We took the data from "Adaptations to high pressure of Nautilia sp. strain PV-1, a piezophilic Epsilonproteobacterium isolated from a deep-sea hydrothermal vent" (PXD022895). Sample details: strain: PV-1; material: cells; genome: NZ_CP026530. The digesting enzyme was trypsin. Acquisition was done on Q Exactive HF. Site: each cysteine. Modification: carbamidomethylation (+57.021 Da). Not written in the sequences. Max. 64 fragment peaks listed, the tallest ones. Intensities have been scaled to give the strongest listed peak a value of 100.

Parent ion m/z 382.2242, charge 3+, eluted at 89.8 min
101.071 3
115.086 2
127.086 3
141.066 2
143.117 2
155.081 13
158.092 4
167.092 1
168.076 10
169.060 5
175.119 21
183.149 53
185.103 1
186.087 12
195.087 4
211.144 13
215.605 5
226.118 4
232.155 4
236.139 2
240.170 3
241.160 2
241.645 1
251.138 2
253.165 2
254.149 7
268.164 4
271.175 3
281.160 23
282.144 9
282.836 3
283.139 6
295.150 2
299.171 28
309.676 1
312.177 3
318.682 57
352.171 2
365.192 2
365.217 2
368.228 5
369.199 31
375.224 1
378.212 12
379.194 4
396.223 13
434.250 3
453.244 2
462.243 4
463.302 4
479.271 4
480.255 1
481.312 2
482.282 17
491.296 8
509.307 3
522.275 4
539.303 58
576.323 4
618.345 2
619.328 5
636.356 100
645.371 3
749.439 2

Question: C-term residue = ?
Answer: Arginine, i.e. R.

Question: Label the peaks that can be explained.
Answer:
* 101.071 = a1
* 127.086 = internal-PG-CO
* 155.081 = internal-PG
* 158.092 = a2
* 167.092 = internal-GH-CO
* 168.076 = b2-H2O
* 169.060 = b2-NH3
* 175.119 = y1
* 183.149 = internal-IP-CO
* 185.103 = y3(2+)
* 186.087 = b2
* 195.087 = internal-GH
* 211.144 = internal-IP
* 241.645 = y4(2+)
* 268.164 = internal-GIP
* 271.175 = a3
* 281.160 = b3-H2O
* 282.144 = b3-NH3
* 282.836 = y8(3+)
* 295.150 = y2-NH3
* 299.171 = b3
* 312.177 = y2
* 318.682 = y6(2+)
* 352.171 = y3-NH3
* 365.192 = internal-GIGH
* 365.217 = internal-PIPG
* 368.228 = a4
* 369.199 = y3
* 375.224 = y7(2+)
* 378.212 = b4-H2O
* 379.194 = b4-NH3
* 396.223 = b4
* 462.243 = internal-PGIGH
* 481.312 = a5
* 482.282 = y4
* 491.296 = b5-H2O
* 509.307 = b5
* 522.275 = y5-NH3
* 539.303 = y5
* 619.328 = y6-NH3
* 636.356 = y6
* 645.371 = b7-H2O
* 749.439 = y7

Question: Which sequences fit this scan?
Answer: QGIPIPGIGHR (near certain)